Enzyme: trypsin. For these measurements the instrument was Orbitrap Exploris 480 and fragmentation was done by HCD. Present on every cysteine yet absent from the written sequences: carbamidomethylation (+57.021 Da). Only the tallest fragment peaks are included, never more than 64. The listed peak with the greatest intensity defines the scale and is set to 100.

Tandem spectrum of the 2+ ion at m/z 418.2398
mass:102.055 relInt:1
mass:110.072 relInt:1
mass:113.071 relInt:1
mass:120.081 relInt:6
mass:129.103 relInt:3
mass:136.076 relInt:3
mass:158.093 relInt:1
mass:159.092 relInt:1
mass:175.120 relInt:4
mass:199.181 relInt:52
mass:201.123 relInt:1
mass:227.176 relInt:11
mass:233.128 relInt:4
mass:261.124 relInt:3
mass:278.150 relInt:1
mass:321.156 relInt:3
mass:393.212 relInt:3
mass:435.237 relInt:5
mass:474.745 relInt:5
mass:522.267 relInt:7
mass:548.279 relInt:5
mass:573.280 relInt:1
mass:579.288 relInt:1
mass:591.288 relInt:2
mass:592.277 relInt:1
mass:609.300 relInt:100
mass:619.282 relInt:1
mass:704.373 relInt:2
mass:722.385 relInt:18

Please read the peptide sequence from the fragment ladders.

Precursor m/z 418.2398 at 2+ works out to 834.465 Da neutral mass.

y fragments, read from the C-terminus, starting with one water and one proton (19.018):
y1 175.120: +156.102 = R
y3 435.237: +260.117 = possibly L/I + M(+15.99), or P + Y
y4 522.267: +87.030 = S
y5 609.300: +87.033 = S
y6 722.385: +113.085 = L/I
From: last y ion; to: whole peptide (MH+); difference: 113.09 = L/I

From these steps alone: LLSS[gap 260.117]R. Leu and Ile weigh the same, so both are written L.

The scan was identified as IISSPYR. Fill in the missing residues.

260.117 Da is PY, whose residues add up to 260.116.
Total: 834.460 Da calculated, 834.465 Da from the precursor.

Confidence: almost certain, 99%
Fragment matches: y_1 = 175.120 | y_3 = 435.237 | y_4 = 522.267 | y_5 = 609.300 | y_6 = 722.385 | b_2 = 227.176 | y_1-NH3 = 158.093 | y_2-NH3 = 321.156 | y_5-H2O = 591.288 | y_5-NH3 = 592.277 | y_6-H2O = 704.373 | a_2 = 199.181 | int IS = 201.123 | int PY-CO = 233.128 | int PY = 261.124 | immonium Y = 136.076